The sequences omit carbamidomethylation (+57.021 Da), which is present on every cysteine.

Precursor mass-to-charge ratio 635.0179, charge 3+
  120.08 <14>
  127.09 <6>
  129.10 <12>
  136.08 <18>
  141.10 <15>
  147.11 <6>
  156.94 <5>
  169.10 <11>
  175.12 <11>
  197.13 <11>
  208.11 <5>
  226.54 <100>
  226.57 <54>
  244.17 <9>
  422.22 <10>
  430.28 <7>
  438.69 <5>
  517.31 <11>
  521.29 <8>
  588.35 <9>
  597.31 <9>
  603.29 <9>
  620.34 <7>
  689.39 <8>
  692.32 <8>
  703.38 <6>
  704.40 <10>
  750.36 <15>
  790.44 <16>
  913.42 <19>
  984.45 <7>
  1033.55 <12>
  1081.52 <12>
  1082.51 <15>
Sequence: QPVPLVHVDQTTASAIAR 90%
Molecular formula: C83H139N25O26; Precursor error: -0.2 ppm; Share of listed intensity explained: 16%; Protein: Methyltransferase (FOMPIDRAFT_1156614, S8G2A2); Observed mass: 1902.032 Da; Order taken from the database: Q1-V8, D9-Q10, A15-A17
Peak annotations:
175.12 → y1
208.11 → b2-H2O
430.28 → y4
517.31 → y5
588.35 → y6
689.39 → y7
790.44 → y8
1033.55 → y10
Probably mixed in: VNHAVVTVPAYFNDAQR, charge 3, m/z 634.33; its peaks: b4 422.22, y6 750.36, y7 913.42, y8 984.45, y9 1081.52

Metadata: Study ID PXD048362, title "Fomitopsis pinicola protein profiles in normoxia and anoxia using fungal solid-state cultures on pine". Material from Fomitopsis pinicola was analysed. Digestion of the proteins employed trypsin. Instrument | Orbitrap Exploris 480.